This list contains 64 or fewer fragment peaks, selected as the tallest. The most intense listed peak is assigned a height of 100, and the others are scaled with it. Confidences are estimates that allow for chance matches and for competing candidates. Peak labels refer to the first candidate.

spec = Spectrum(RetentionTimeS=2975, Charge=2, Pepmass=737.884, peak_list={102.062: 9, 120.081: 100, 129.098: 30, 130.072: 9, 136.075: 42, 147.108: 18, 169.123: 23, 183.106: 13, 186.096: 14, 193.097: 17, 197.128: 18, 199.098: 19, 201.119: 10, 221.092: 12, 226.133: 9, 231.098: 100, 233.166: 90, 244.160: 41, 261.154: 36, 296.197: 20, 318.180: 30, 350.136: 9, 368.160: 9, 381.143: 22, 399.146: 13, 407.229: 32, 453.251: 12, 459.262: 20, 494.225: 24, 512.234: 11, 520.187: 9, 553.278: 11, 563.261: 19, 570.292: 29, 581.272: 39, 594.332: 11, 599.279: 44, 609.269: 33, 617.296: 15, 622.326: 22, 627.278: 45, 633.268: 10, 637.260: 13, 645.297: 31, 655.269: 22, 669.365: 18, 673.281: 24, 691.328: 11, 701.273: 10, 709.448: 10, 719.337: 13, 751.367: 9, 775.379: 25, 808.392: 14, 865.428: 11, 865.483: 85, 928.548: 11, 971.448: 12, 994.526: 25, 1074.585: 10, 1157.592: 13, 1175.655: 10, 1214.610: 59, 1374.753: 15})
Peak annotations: 120.081 (imm. F), 136.075 (imm. Y), 233.166 (a2), 296.197 (int(PVV)), 318.180 (b3), 350.136 (int(GYE)), 368.160 (int(FGY)), 407.229 (y3), 459.262 (int(PVVY)), 570.292 (y4), 622.326 (int(PVVYY)), 669.365 (y5), 865.483 (y7), 994.526 (y8), 1157.592 (y9), 1214.610 (y10)
Interpretation: LFGYEPVVYYPK - high
Backbone bonds with an ion: 7 of 11 | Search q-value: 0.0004 | Neutral mass: 1473.753 Da | Order taken from the database: L1-F2, P6-V7, Y10-K12

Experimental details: The proteins underwent trypsin digestion.